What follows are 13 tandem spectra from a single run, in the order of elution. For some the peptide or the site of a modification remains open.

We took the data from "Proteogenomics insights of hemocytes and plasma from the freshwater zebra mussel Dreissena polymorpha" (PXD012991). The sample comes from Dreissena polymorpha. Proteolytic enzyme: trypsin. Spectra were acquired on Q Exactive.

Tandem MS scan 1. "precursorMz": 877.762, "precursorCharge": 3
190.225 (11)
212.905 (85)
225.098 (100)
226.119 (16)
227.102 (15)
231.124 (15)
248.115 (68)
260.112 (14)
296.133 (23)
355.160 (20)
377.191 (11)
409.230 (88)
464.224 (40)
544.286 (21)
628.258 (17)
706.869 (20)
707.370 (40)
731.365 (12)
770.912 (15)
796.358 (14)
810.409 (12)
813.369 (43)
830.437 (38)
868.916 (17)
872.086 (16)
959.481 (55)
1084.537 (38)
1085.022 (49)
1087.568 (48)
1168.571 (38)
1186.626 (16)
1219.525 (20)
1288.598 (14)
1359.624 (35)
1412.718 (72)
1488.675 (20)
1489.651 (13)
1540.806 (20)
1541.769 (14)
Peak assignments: 225.10 is b2 | 226.12 is int. PQ | 227.10 is int. PE | 296.13 is b3 | 355.16 is int. PQE | 409.23 is y3 | 464.22 is b5 | 544.29 is y9++ | 628.26 is int. PQEASN(+0.98) | 706.87 is y12++ | 731.37 is y6 | 770.91 is y14++ | 830.44 is y7 | 872.09 is p-NH3+++ | 959.48 is y8 | 1084.54 is y20++ | 1087.57 is y9 | 1168.57 is y22++ | 1186.63 is y10 | 1219.53 is b13 | 1412.72 is y12 | 1540.81 is y14
Ranked matches:
1) HSAPAPQEASN(+0.98)GAPEVKEVNAHPHR 0.90
Modified residues: deamidation on N11
Intensity explained: 61%
Organism: Dreissena polymorpha
Stretches of unproven order: H1-S2, P4-A5, P6-N11, G12-A13, P14-E15, N20-H22, P23-R25

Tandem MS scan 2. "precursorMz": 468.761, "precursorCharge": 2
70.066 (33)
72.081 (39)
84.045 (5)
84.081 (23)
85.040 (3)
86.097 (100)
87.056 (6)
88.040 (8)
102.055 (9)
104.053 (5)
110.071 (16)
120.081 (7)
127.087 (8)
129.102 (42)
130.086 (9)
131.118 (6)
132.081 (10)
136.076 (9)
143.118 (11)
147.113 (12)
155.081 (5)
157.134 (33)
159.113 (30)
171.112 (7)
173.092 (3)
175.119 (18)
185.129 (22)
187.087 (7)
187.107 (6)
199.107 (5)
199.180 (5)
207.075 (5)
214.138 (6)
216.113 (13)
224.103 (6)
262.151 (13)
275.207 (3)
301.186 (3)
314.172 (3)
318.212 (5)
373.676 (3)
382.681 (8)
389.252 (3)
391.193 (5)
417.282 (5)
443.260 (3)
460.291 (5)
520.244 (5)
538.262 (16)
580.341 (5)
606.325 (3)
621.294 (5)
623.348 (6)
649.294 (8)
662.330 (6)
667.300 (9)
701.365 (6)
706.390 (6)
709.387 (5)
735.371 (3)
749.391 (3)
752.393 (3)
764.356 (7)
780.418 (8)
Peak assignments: 84.05 is Imm-E-H2O | 84.08 is Imm-K-NH3 | 86.10 is Imm-L/I | 102.06 is Imm-E | 129.10 is y1-H2O | 130.09 is y1-NH3 | 136.08 is Imm-Y | 147.11 is y1 | 157.13 is a2 | 185.13 is b2 | 301.19 is y2-NH3 | 314.17 is b3 | 318.21 is y2 | 389.25 is y3 | 443.26 is y4-NH3 | 460.29 is y4 | 606.33 is y5-NH3 | 623.35 is y5 | 735.37 is y6-NH3 | 752.39 is y6
Ranked matches:
1) LAEYAAK(+43.01)K 0.75
2) something unlisted 0.25

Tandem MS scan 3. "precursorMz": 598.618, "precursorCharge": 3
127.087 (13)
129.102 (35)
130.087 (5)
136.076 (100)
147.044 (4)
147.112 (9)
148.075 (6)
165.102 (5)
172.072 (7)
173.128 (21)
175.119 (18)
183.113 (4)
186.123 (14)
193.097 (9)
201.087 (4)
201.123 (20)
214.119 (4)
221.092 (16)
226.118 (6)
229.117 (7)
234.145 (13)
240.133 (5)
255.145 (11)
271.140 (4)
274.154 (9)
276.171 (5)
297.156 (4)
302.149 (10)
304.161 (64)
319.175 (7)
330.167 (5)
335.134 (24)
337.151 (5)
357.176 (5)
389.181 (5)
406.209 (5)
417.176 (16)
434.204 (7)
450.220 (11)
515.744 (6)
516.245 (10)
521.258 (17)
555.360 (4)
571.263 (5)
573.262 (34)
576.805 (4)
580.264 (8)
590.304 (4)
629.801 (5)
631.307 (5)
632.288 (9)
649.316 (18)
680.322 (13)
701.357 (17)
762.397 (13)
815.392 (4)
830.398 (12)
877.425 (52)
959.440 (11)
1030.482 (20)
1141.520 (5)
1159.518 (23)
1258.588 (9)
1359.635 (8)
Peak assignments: 136.08 is Imm-Y | 172.07 is int. GN | 173.13 is int. VT-CO | 175.12 is y1 | 183.11 is int. VT-H2O | 186.12 is int. KG | 193.10 is a2 | 201.09 is int. EA | 201.12 is int. VT | 214.12 is int. NV | 221.09 is b2 | 229.12 is int. VE | 271.14 is int. GNV | 304.16 is y2 | 330.17 is int. TVE | 335.13 is b3 | 406.21 is a4 | 417.18 is b4-NH3 | 434.20 is b4 | 515.74 is y9++ | 516.25 is y4 | 571.26 is y10-H2O++ | 573.26 is y5 | 580.26 is y10++ | 629.80 is y11++ | 680.32 is y12++ | 701.36 is y6 | 815.39 is y15++ | 830.40 is y7 | 959.44 is y8 | 1030.48 is y9 | 1141.52 is y10-H2O | 1159.52 is y10 | 1258.59 is y11 | 1359.64 is y12
Ranked matches:
1) YGNVTVEAEEKGPDER selected as M+1 0.99
Modified residues: none
Intensity explained: 64%
Organism: Dreissena polymorpha
Stretches of unproven order: P13-D14

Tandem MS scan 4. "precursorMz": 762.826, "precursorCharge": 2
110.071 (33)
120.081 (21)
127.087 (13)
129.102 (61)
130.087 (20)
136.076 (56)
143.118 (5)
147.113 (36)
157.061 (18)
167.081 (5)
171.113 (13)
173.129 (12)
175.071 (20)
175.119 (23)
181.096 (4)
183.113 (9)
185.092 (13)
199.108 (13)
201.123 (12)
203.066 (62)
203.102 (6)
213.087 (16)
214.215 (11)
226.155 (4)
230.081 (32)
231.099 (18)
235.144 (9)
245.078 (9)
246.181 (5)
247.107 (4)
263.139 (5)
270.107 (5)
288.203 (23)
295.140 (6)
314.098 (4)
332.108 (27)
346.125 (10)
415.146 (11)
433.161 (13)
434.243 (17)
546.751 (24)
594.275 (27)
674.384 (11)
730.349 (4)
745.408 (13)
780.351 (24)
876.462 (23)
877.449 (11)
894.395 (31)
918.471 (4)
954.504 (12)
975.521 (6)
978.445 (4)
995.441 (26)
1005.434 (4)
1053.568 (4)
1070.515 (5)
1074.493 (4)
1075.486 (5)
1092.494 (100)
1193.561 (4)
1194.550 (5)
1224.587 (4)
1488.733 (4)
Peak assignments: 129.10 is y1-H2O | 130.09 is y1-NH3 | 147.11 is y1 | 171.11 is int. TP-CO | 175.07 is a2 | 181.10 is int. TP-H2O | 199.11 is int. TP | 203.07 is b2 | 203.10 is int. ET-CO | 213.09 is int. ET-H2O | 231.10 is int. ET | 245.08 is int. DE | 314.10 is b3-H2O | 332.11 is b3 | 346.13 is int. DET | 415.15 is b4-H2O | 434.24 is y3 | 546.75 is y8++ | 594.28 is y4 | 780.35 is y5 | 894.40 is y6 | 995.44 is y7 | 1074.49 is y8-H2O | 1075.49 is y8-H2O isotope | 1092.49 is y8
Ranked matches:
1) SDETPTNWC(+57.02)C(+71.04)LK 0.75
2) something unlisted 0.25

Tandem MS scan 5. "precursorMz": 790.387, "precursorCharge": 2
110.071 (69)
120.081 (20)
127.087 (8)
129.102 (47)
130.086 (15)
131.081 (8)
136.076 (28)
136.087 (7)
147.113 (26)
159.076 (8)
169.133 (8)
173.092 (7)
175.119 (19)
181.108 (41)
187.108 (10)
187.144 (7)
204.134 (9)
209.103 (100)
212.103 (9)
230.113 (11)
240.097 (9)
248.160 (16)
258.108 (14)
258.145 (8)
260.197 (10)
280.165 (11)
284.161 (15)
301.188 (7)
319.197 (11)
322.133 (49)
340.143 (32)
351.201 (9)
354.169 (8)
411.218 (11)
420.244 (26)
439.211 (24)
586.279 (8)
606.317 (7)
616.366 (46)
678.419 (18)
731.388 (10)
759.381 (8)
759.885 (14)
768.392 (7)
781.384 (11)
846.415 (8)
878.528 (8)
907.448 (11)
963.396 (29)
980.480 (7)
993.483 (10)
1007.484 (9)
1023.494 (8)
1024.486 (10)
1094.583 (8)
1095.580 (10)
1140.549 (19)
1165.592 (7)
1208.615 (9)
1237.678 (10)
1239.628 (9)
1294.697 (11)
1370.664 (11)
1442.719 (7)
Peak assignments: 110.07 is Imm-H | 120.08 is Imm-F | 129.10 is y1-H2O | 130.09 is y1-NH3 | 147.11 is y1 | 173.09 is int. TA | 181.11 is a2 | 209.10 is b2 | 248.16 is y2 | 301.19 is y3-H2O | 319.20 is y3 | 322.13 is b3-H2O | 340.14 is b3 | 411.22 is a4 | 420.24 is y4 | 439.21 is b4 | 586.28 is b5 | 616.37 is y6 | 731.39 is y7 | 846.42 is y8 | 963.40 is b8 | 993.48 is y9 | 1140.55 is y10 | 1239.63 is y11 | 1370.66 is y12
Ranked matches:
1) HAMVFFDDPVTATK selected as M+1 0.99
Modified residues: none
Intensity explained: 62%
Organism: Dreissena polymorpha
Stretches of unproven order: H1-A2, P9-V10

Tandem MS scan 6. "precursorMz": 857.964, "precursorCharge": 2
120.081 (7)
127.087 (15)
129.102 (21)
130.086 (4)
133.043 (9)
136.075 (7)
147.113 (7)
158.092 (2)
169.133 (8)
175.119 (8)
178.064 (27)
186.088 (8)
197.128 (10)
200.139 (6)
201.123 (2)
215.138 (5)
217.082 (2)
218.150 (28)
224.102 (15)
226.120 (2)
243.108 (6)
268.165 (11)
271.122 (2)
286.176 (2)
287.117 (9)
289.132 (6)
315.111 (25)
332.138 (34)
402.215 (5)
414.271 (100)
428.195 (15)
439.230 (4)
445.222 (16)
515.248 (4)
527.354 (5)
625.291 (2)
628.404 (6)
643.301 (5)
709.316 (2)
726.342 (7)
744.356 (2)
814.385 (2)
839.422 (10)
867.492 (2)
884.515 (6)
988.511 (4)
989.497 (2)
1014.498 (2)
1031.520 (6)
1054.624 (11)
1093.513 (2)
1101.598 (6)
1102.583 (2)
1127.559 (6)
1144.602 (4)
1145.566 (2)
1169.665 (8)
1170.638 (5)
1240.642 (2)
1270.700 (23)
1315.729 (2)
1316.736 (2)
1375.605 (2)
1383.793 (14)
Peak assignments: 129.10 is y1-H2O | 130.09 is y1-NH3 | 133.04 is a1 | 147.11 is y1 | 169.13 is int. PV-CO | 197.13 is int. PV | 200.14 is y2-H2O | 201.12 is y2-NH3 | 215.14 is int. IT | 217.08 is int. TD | 218.15 is y2 | 268.17 is int. PVA | 315.11 is b2-NH3 | 332.14 is b2 | 414.27 is y4 | 428.20 is b3-NH3 | 445.22 is b3 | 527.35 is y5 | 628.40 is y6 | 867.49 is y8-NH3 | 884.52 is y8 | 1054.62 is y10 | 1270.70 is y12 | 1383.79 is y13
Ranked matches:
1) C(+57.02)K(+43.01)ITDGLQQTIPVAK 0.85
2) something unlisted 0.15
Modified residues: carbamidomethylation on C1 and carbamylation on K2
Intensity explained: 63%
Organism: Dreissena polymorpha
Stretches of unproven order: C1-K2, T4-D5, G6-L7, P12-V13

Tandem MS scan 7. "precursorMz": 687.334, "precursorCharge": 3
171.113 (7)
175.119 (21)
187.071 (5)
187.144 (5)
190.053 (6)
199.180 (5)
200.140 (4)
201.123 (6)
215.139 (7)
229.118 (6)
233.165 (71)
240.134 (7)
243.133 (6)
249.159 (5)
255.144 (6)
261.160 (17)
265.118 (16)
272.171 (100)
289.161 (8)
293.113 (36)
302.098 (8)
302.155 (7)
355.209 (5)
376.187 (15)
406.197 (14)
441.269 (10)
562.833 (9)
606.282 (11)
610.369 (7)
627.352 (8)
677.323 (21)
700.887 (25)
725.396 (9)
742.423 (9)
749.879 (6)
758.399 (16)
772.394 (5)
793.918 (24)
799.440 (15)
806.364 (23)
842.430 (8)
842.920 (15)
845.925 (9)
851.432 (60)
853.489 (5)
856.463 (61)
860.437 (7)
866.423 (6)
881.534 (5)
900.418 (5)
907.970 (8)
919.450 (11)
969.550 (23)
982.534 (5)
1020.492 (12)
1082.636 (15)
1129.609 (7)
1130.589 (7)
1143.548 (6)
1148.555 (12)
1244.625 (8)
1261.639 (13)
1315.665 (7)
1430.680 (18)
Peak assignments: 175.12 is y1 | 187.07 is int. DA | 201.12 is int. IS | 229.12 is int. LD | 233.17 is a2 | 255.14 is y2-NH3 | 261.16 is b2 | 272.17 is y2 | 302.10 is int. DAD | 355.21 is y3-H3PO4 | 376.19 is b3 | 441.27 is y8-H3PO4++ | 562.83 is y10-H3PO4++ | 627.35 is y11-H3PO4++ | 700.89 is y12-H3PO4++ | 749.88 is y12++ | 758.40 is y13-H3PO4++ | 793.92 is y14-H3PO4++ | 845.93 is b15-H3PO4++ | 851.43 is y15-H3PO4++ | 866.42 is y7 | 881.53 is y8-H3PO4 | 900.42 is y15++ | 907.97 is y16-H3PO4++
Ranked matches:
1) FLDADFEKDISGRIT(+79.97)PR 0.95
Modified residues: phosphorylation on T15
Intensity explained: 49%
Organism: Dreissena polymorpha
Stretches of unproven order: F1-L2, A4-D5, F6-I10, S11-T15

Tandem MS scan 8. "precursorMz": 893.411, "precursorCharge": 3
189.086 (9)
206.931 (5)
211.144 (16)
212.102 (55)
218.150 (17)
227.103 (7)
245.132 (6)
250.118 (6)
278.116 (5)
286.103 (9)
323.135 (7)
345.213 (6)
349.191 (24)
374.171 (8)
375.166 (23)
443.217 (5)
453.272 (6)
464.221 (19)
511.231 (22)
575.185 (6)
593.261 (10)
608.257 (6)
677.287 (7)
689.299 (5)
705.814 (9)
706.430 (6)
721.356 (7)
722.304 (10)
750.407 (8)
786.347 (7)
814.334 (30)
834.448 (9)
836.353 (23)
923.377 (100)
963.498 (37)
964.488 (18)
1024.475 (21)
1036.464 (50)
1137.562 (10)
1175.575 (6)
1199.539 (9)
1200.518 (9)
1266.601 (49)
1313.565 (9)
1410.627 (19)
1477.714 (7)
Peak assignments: 189.09 is b2 | 211.14 is int. PI | 212.10 is int. PN | 218.15 is y2 | 227.10 is int. EP | 250.12 is int. NY-CO | 278.12 is int. NY | 286.10 is b3-H2O | 349.19 is y3 | 374.17 is int. PFE | 375.17 is int. PNY | 453.27 is int. PIIE | 464.22 is y4 | 511.23 is int. PFEH | 593.26 is y5 | 677.29 is b6 | 705.81 is y12++ | 722.30 is y6 | 786.35 is a7 | 814.33 is b7 | 836.35 is y7 | 923.38 is y8 | 1024.48 is b9 | 1036.46 is y9 | 1137.56 is b10 | 1199.54 is y10 | 1266.60 is b11 | 1313.57 is y11 | 1410.63 is y12 | 1477.71 is b13
Ranked matches:
1) STDPFEHPIIEPNYLSNEEDMAK selected as M+2 0.99
Modified residues: none
Intensity explained: 81%
Organism: Dreissena polymorpha
Stretches of unproven order: S1-T2, D3-E6, P8-I9, A22-K23

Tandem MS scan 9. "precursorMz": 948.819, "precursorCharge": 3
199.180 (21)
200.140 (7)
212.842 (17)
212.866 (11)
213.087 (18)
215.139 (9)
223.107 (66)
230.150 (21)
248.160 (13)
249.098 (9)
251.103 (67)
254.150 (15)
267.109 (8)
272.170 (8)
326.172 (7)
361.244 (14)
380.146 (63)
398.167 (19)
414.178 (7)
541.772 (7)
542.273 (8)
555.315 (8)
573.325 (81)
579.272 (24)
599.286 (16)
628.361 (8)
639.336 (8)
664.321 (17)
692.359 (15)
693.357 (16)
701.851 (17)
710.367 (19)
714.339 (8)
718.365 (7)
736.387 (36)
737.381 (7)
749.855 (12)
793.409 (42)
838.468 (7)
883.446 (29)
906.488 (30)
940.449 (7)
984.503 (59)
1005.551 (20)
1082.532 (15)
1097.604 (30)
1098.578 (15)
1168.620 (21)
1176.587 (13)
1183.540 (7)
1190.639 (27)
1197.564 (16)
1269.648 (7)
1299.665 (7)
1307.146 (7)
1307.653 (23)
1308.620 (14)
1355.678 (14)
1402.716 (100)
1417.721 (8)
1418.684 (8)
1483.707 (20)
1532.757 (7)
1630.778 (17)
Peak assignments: 230.15 is b2 | 248.16 is y2 | 254.15 is b5-H2O++ | 326.17 is int. PDL | 361.24 is y3 | 555.32 is y5-H2O | 573.33 is y5 | 639.34 is int. PPTLTE | 718.37 is y6-H2O | 736.39 is y6 | 883.45 is y7 | 984.50 is y8 | 1168.62 is y10 | 1307.15 is y23++ | 1307.65 is y23++ isotope
Ranked matches:
1) TKPPTLTEAKEDDFTAITFYPDLTK selected as M+2 0.90
Modified residues: none
Intensity explained: 27%
Organism: Dreissena polymorpha
Stretches of unproven order: T1-K2, P3-T15, A16-I17, P21-D22, T24-K25

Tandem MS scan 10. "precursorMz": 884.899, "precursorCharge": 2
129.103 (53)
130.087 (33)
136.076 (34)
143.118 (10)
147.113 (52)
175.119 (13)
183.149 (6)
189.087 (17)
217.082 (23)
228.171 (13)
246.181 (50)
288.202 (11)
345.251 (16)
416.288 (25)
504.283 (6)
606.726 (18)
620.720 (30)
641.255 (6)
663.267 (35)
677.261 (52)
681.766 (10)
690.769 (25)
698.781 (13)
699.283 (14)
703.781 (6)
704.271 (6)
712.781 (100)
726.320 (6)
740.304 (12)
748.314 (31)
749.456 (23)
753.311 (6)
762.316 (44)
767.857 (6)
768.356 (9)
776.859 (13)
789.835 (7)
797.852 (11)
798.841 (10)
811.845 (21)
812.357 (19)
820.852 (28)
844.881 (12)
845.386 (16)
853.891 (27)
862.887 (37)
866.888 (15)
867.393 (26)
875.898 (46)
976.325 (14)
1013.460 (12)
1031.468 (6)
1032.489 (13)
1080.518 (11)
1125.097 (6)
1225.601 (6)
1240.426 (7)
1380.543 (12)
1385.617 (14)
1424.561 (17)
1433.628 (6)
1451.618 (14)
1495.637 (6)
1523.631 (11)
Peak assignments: 129.10 is y1-H2O | 130.09 is y1-NH3 | 136.08 is Imm-Y | 147.11 is y1 | 189.09 is a2 | 217.08 is b2 | 228.17 is y2-H2O | 246.18 is y2 | 345.25 is y3 | 416.29 is y4 | 749.46 is y7 | 767.86 is y14-H2O++ | 768.36 is y14-NH3++ | 776.86 is y14++ | 875.90 is p-H2O++ | 1013.46 is y9-H2O | 1031.47 is y9 | 1240.43 is b11 | 1424.56 is b13 | 1495.64 is a14 | 1523.63 is b14
Ranked matches:
1) SETSGYLEDGYLAVVK with a calcium ion in place of two protons (+37.947 Da) (unlocalised) 0.90
Organism: Dreissena polymorpha

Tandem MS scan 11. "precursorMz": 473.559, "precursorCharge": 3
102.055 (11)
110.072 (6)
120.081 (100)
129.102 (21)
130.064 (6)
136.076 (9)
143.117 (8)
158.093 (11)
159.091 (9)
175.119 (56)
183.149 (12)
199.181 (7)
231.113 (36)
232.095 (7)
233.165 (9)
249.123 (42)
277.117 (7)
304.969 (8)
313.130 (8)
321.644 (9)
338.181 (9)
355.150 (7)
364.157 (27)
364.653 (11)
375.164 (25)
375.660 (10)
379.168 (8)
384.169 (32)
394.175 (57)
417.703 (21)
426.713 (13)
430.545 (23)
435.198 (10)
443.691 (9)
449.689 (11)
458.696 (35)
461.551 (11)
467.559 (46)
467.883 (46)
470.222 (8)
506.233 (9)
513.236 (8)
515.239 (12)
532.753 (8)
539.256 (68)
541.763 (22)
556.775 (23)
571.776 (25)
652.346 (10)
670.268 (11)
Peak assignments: 102.06 is a1 | 120.08 is Imm-F | 136.08 is Imm-Y | 158.09 is y1-NH3 | 175.12 is y1 | 249.12 is a2 | 277.12 is b2 | 338.18 is y2 | 430.55 is y10+++ | 435.20 is y3-NH3 | 449.69 is y7-H2O++ | 458.70 is y7++ | 467.56 is p-H2O+++ | 467.88 is p-NH3+++ | 506.23 is y8-H2O++ | 515.24 is y8++ | 539.26 is y4 | 571.78 is y9++ | 652.35 is y5 | 670.27 is b5
Ranked matches:
1) EFLIEPISNYR + a calcium ion in place of two protons (+37.947 Da) (site open) 0.90
Organism: Dreissena polymorpha

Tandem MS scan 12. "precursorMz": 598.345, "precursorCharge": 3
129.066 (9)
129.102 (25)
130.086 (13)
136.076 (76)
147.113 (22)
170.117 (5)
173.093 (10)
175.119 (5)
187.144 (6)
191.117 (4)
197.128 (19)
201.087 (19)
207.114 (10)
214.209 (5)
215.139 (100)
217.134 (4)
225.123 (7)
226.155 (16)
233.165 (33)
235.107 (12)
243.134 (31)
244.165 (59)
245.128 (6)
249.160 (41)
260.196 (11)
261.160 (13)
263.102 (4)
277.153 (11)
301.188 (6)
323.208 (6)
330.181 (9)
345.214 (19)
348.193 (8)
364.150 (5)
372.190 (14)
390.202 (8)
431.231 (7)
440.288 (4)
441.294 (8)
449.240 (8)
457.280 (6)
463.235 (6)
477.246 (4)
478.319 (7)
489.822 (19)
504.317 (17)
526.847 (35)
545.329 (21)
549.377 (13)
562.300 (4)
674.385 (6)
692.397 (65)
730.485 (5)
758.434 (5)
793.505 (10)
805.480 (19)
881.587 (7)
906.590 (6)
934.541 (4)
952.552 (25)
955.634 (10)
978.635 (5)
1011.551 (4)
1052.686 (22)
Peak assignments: 129.10 is y1-H2O | 130.09 is y1-NH3 | 136.08 is Imm-Y | 147.11 is y1 | 249.16 is a2 | 260.20 is y2 | 277.15 is b2 | 323.21 is int. PPK | 330.18 is b3-H2O | 348.19 is b3 | 364.15 is int. YAE | 478.32 is y8++ | 504.32 is y4 | 526.85 is y9++ | 549.38 is int. PPKLL | 730.49 is y6 | 955.63 is y8 | 1052.69 is y9
Ranked matches:
1) LYAEFDPPKLLPFLK selected as M+2 0.99
Modified residues: none
Intensity explained: 34%
Organism: Dreissena polymorpha
Stretches of unproven order: L1-Y2, E4-D6, P8-K9, P12-F13

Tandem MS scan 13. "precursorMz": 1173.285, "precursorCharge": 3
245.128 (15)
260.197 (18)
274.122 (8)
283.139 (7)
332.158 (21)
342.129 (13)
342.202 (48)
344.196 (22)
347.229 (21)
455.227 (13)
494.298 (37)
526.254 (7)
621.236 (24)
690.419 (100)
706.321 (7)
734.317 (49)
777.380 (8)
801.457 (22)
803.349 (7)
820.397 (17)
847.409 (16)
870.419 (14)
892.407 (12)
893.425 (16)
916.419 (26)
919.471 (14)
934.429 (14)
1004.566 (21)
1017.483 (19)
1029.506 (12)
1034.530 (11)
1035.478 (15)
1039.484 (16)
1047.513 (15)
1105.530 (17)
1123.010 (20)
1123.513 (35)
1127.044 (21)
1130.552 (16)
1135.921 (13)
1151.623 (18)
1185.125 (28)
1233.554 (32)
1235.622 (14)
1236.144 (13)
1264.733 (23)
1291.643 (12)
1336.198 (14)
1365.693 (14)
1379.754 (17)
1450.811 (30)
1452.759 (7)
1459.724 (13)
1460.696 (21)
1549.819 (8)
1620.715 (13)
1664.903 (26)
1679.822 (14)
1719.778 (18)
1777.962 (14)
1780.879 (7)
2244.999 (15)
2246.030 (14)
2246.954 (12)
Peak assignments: 245.13 is int. PF | 332.16 is int. PFS | 344.20 is int. PVF | 347.23 is y3 | 455.23 is int. PTQQ | 494.30 is y4 | 621.24 is int. PFSC(+57.02)E | 690.42 is y6 | 706.32 is a6 | 734.32 is b6 | 801.46 is y7-NH3 | 847.41 is b7 | 870.42 is b15++ | 916.42 is b8-H2O | 934.43 is b8 | 1004.57 is y9 | 1029.51 is b9-H2O | 1047.51 is b9 | 1127.04 is b20++ | 1130.55 is b10-H2O | 1151.62 is y10 | 1185.13 is y21++ | 1264.73 is y11 | 1291.64 is b23-H2O++ | 1379.75 is y12 | 1450.81 is y13 | 1664.90 is y15 | 1777.96 is y16
Ranked matches:
1) IPFSC(+57.02)ELSLTPTQQHLDVADLFSVQPVFLSK selected as M+1 0.85
2) something unlisted 0.15
Modified residues: carbamidomethylation on C5
Intensity explained: 54%
Organism: Dreissena polymorpha
Stretches of unproven order: I1-E6, P11-H15, D17-V18, S23-Q25, P26-V27, L29-K31